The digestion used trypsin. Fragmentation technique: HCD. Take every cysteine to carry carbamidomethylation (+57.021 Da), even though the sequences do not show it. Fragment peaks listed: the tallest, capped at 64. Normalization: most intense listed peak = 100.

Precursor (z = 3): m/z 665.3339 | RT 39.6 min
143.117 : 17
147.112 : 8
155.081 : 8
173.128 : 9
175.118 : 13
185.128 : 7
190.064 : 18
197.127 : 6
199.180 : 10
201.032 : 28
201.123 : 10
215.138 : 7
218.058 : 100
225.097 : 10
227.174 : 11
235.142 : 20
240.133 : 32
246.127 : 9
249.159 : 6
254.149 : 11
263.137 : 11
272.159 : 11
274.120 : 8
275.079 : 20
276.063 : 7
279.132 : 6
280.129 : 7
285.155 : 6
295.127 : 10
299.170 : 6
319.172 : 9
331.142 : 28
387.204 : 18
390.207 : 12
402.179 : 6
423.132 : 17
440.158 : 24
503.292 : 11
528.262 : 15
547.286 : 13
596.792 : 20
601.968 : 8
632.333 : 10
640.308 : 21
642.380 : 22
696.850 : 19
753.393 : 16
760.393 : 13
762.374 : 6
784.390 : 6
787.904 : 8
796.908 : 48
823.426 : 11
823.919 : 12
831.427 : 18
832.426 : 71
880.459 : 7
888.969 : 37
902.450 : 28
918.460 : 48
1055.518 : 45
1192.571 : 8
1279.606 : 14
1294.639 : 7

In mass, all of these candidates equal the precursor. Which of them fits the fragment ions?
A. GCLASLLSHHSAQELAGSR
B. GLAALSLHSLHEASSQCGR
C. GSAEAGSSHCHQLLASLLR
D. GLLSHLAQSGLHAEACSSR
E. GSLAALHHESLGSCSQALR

A, GCLASLLSHHSAQELAGSR.

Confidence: confident, 99%
Fragment matches: 218.06 [b2] | 832.43 [y16++] | 796.91 [y15++] | 918.46 [y9] | 1055.52 [y10] | 888.97 [y17++] | 331.14 [b3] | 640.31 [y12++] | 596.79 [y11++] | 696.85 [y13++] | 831.43 [y8] | 190.06 [a2] | 753.39 [y14++] | 528.26 [y10++] | 1279.61 [y12] | 175.12 [y1] | 760.39 [y7] | 823.92 [y16-NH3++] | 390.21 [y4] | 227.17 [internal LL] | 254.15 [internal LAS-H2O] | 503.29 [y5] | 272.16 [internal LAS] | 823.43 [y16-H2O++] | 201.12 [internal SL] | 225.10 [internal SH] | 632.33 [y6] | 199.18 [internal LL-CO] | 173.13 [internal SL-CO] | 319.17 [y3] | 246.13 [internal CL-CO] | 1192.57 [y11] | 274.12 [internal CL] | 787.90 [y15-H2O++] | 185.13 [internal LA] | 880.46 [y17-NH3++] | 402.18 [b4]